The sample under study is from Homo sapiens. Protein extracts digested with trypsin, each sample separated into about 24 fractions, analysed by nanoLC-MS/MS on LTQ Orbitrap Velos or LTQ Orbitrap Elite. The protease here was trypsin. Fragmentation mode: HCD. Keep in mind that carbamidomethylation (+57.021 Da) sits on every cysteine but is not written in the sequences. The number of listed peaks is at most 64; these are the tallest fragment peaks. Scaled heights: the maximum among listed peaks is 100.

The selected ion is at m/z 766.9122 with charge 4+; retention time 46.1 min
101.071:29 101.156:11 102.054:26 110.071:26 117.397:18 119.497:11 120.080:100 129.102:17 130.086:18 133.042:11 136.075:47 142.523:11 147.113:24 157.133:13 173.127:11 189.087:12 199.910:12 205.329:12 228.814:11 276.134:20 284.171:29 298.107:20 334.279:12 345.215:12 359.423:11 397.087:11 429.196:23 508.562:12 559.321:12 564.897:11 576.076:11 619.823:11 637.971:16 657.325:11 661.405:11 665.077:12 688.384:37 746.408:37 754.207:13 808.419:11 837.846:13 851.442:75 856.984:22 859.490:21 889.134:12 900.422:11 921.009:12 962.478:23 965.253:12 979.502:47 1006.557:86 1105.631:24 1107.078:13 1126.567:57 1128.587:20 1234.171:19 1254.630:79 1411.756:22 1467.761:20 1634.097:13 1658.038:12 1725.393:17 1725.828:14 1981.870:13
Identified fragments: imm. F at 120.080 | y10 at 1254.630 | y6 at 851.442 | y8 at 1126.567 | y7 at 979.502 | imm. Y at 136.075 | y5 at 688.384 | imm. Q at 101.071 | y2 at 284.171 | imm. H at 110.071 | imm. E at 102.054 | y1 at 147.113 | y7-NH3 at 962.478 | internal FQ at 276.134 | y1-NH3 at 130.086 | y1-H2O at 129.102
ID: RTLRLVLWTAEEQGGVGAFQYYQLHK via the M+1 peak [fairly confident]
PTMs: none
Share of listed intensity explained: 46%
Bond coverage: 7 of 25
Source protein: Carboxypeptidase Q (CPQ, Q9Y646)
Species: Homo sapiens
Precursor neutral mass: 3063.620 Da (M+1 peak)
Order not fixed by the main ion series: R1-V16, G17-A18, Y22-L24